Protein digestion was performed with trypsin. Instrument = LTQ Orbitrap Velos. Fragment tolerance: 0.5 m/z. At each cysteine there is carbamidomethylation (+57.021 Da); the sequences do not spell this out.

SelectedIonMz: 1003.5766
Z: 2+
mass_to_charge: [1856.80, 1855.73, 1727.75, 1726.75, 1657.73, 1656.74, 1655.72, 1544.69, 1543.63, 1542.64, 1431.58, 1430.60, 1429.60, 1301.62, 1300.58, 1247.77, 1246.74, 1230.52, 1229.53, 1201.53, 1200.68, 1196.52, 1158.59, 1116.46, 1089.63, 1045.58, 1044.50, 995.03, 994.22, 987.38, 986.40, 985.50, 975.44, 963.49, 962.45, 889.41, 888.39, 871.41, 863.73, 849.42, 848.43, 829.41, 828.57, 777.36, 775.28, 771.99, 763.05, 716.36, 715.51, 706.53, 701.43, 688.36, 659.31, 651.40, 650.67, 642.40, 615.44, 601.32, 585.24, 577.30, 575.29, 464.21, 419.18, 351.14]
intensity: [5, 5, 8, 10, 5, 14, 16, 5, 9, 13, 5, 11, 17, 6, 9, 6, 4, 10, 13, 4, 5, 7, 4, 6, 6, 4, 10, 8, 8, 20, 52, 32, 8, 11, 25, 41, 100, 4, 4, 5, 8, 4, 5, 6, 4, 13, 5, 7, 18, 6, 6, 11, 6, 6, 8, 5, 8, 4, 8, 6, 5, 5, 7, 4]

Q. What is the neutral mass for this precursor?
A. Mass (neutral) 2005.139 Da, computed as (m/z − 1.00728) × 2.

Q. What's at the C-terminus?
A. Lysine (K)

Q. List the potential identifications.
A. {"R[+6.0201]WLLLCNPGLAELIAEK[+4.0251]": "99%"}

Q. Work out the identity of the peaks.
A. {"y3": 351.14, "y4": 464.21, "b4": 575.29, "y5": 577.30, "b10++": 615.44, "y12-H2O++ or b11++": 650.67, "b5": 688.36, "b12++": 715.51, "b13++": 771.99, "y7": 777.36, "b6": 848.43, "b6 13C": 849.42, "b7": 962.45, "b7 13C": 963.49, "p-H2O++": 994.22, "y10": 1044.50, "y10 13C": 1045.58, "b9": 1116.46, "y11": 1158.59, "b10": 1229.53, "b10 13C": 1230.52, "b11": 1300.58, "b12": 1429.60, "b12 13C": 1430.60, "b13": 1542.64, "b13 13C": 1543.63, "b14": 1655.72, "b14 13C": 1656.74, "b15": 1726.75, "b15 13C": 1727.75, "b16": 1855.73, "b16 13C": 1856.80}

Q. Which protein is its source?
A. Glycogen phosphorylase, liver form (PYGL, P06737), residues 491 to 507.

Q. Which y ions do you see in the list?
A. y3, y4, y5, y7, y10 and y11.

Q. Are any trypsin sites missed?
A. It has none.

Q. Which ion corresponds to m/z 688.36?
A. m/z 688.36 represents b5, namely the first 5 residues (RWLLL), charge 1+.